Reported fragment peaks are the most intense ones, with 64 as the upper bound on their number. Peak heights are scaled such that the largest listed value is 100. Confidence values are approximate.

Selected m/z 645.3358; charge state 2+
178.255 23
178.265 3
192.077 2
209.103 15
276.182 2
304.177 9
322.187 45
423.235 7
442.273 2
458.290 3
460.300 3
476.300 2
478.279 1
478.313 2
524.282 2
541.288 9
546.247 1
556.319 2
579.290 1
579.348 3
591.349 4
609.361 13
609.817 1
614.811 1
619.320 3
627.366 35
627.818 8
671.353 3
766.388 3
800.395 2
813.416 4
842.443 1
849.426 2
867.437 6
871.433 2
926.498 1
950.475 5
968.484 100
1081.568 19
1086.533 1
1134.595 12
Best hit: AHLPAEFTPAVH
Confidence in the match: 99%
Close rivals: none
Elemental formula: C60H88N16O16
Theoretical neutral mass: 1288.6564 Da
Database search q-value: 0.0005
Protein: Hemoglobin subunit alpha (HBA1, P69905)
Position in protein: 112-123
Taxon: Homo sapiens
Neutral mass: 1288.657 Da
Ion assignments: 209.103: b2 | 304.177: b3-H2O | 322.187: b3 | 423.235: y4 | 524.282: y5 | 541.288: y10(2+) | 609.817: y11(2+) | 619.320: b6 | 671.353: y6 | 766.388: b7 | 800.395: y7 | 849.426: b8-H2O | 867.437: b8 | 871.433: y8 | 950.475: y9-H2O | 968.484: y9 | 1081.568: y10 | 1134.595: b11

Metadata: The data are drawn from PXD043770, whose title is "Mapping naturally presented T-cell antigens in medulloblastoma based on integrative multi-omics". Sample species: Homo sapiens. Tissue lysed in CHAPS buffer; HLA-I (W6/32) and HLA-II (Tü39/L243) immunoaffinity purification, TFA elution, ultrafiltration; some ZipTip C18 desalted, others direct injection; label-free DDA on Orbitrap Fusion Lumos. Sample conditions: material: brain tumor tissue; clinical group: medulloblastoma; extract: HLA class I immunoprecipitation (W6/32). Digestion protocol: none (no protease). Mass spectrometer Orbitrap Fusion Lumos, fragmentation CID.